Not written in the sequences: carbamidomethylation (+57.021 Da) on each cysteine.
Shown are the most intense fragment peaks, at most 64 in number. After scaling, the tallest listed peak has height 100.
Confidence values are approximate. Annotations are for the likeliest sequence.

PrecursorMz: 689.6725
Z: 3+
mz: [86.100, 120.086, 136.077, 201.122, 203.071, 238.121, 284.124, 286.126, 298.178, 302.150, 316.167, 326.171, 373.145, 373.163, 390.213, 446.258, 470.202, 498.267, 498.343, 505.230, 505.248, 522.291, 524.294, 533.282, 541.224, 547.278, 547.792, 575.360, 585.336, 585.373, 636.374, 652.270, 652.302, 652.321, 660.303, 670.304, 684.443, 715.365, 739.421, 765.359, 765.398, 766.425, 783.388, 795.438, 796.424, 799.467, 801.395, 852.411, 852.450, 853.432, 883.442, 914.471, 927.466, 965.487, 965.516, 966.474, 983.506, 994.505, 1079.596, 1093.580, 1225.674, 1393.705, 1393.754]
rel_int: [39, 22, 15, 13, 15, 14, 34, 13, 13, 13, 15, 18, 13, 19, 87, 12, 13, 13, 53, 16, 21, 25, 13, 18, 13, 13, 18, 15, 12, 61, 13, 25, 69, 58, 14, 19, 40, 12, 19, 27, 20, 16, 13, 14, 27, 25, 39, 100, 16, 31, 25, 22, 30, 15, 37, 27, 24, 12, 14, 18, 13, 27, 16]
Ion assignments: [(284.12, "b3-H2O"), (286.13, "internal PMG"), (316.17, "y3-NH3"), (390.21, "y4"), (505.23, "y5"), (652.30, "y6"), (765.40, "y7"), (852.41, "y8"), (883.44, "y17^2+"), (965.52, "y9"), (1225.67, "y11"), (1393.75, "y13")]
Candidates, best first:
  DSVPMGSPAFLLSLFDGGTR (0.90)
Modified residues: none | Chemical formula: C92H143N23O29S | Monoisotopic mass: 2066.0143 Da | Precursor error: -9.0 ppm | Matched intensity: 29% | Protein's organism: Homo sapiens | Order not fixed by the main ion series: D1-V3, P4-S7, P8-A9, F10-L11, G17-R20

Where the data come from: Species: Homo sapiens. Sample conditions: strain: 201B7 induced pluripotent stem cell line (passage 32); material: cell lysate tryptic digest. Proteins were subjected to digestion with trypsin. Which instrument? TripleTOF 5600.